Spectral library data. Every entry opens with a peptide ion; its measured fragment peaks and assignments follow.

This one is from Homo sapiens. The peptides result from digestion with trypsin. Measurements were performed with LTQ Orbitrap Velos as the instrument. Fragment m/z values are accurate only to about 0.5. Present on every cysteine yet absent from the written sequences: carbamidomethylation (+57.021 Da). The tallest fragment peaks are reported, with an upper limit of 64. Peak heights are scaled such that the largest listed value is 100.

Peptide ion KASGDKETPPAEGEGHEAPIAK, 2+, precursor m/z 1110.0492
<pre>
428.5; 8% y4
459.3; 7% b5
499.4; 15% y5
587.4; 10% b6
618.5; 6%
698.5; 13% b7-H2O
775.4; 5%
781.5; 9%
799.5; 24% b8-H2O
800.6; 6%
817.5; 35% b8
822.6; 13% y8
878.7; 8%
880.7; 4%
887.8; 14%
896.6; 16% b9-H2O
904.5; 7%
922.8; 5%
937.3; 6%
945.2; 8% b19(2+)
975.5; 13%
992.8; 11%
1001.5; 16% b20(2+) or y20-H2O(2+)
1008.7; 25% y10
1009.8; 15% y10 iso1
1028.2; 16%
1037.4; 33% b21(2+) or y21-H2O(2+)
1046.4; 32% y21(2+)
1119.8; 5% y11-H2O
1133.9; 10%
1185.8; 6%
1193.7; 5% b12-H2O
1211.7; 26% b12
1212.8; 6% b12 iso1
1256.9; 13%
1268.8; 6% b13
1274.8; 6%
1275.8; 5%
1305.9; 16% y13
1306.8; 5% y13 iso1
1376.0; 4%
1379.9; 6% b14-H2O
1384.9; 25% y14-H2O
1385.9; 8% y14-H2O iso1
1397.7; 8% b14
1402.8; 100% y14
1403.8; 40% y14 iso1
1454.8; 5% b15
1460.0; 7%
1486.2; 6%
1503.9; 22% y15
1504.9; 12% y15 iso1
1591.8; 4% b16
1592.9; 6%
1615.0; 6% y16-H2O
1633.0; 7% y16
1703.2; 5%
1721.1; 14%
1722.0; 8%
1761.0; 17% y17
1762.1; 20% y17 iso1
1774.0; 9% b18-H2O
1792.0; 21% b18
1793.0; 21% b18 iso1
</pre>
Match probability: 99%

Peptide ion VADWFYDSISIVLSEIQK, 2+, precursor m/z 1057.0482
<pre>
369.3; 11%
517.5; 25% y4
591.5; 17% a5
604.5; 28% y5
709.3; 16%
717.7; 57% y6
749.5; 11%
774.7; 14%
782.5; 14% b6
783.6; 13%
801.6; 21%
816.7; 63% y7
817.8; 39% y7 iso1
854.4; 13%
857.4; 14%
869.0; 17%
882.2; 15%
898.9; 15%
901.1; 16%
915.3; 16%
929.6; 31% y8
930.5; 26%
965.4; 31%
978.2; 28%
982.8; 21%
998.0; 27%
1000.2; 22%
1016.8; 100% y9
1017.9; 35% y9 iso1
1021.7; 26%
1069.6; 15%
1079.5; 31%
1097.7; 35% b9
1098.7; 17% b9 iso1
1126.4; 15%
1129.9; 13% y10
1132.0; 14%
1168.5; 16%
1181.6; 14%
1182.7; 15%
1200.2; 18%
1207.9; 16%
1213.4; 17%
1216.9; 21% y11
1261.8; 13%
1265.6; 14%
1280.2; 12%
1280.9; 18%
1297.8; 14% b11
1298.9; 14%
1332.0; 34% y12
1333.1; 17% y12 iso1
1374.9; 15%
1397.0; 20% b12
1397.9; 15% b12 iso1
1414.5; 16%
1491.9; 13% b13-H2O
1493.1; 14%
1495.1; 36% y13
1496.1; 34% y13 iso1
1510.0; 15% b13
1511.0; 13% b13 iso1
1549.2; 13%
1643.1; 17%
</pre>
Match probability: 99%